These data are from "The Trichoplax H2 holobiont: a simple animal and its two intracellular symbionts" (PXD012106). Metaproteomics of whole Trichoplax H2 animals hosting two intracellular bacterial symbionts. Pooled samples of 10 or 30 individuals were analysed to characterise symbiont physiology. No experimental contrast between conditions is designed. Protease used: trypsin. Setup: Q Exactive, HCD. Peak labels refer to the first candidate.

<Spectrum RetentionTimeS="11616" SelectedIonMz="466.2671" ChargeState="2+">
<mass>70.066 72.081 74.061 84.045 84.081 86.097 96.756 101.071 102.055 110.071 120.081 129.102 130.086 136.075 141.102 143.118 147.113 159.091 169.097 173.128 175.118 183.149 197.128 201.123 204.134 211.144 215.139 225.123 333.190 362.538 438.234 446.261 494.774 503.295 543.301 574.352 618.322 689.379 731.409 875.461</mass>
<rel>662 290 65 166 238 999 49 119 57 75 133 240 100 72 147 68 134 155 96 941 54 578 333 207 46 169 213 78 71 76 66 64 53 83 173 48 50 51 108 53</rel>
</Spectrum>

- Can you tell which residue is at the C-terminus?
  Lysine (K)

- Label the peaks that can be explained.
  [(147.113, "y1"), (333.190, "y2"), (503.295, "y4"), (618.322, "y5"), (731.409, "y6"), (201.123, "b2"), (129.102, "y1-H2O"), (130.086, "y1-NH3"), (74.061, "a1"), (173.128, "a2"), (72.081, "V immonium"), (84.081, "K-NH3 immonium"), (86.097, "L/I immonium"), (159.091, "W immonium")]

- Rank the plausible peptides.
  {"TVIDGLWK": "99%"}
Another precursor seems to contribute: ELAPIWDKLGEK/3 at m/z 466.93, with y4 446.261, y5 574.352, y6 689.379, y7 875.461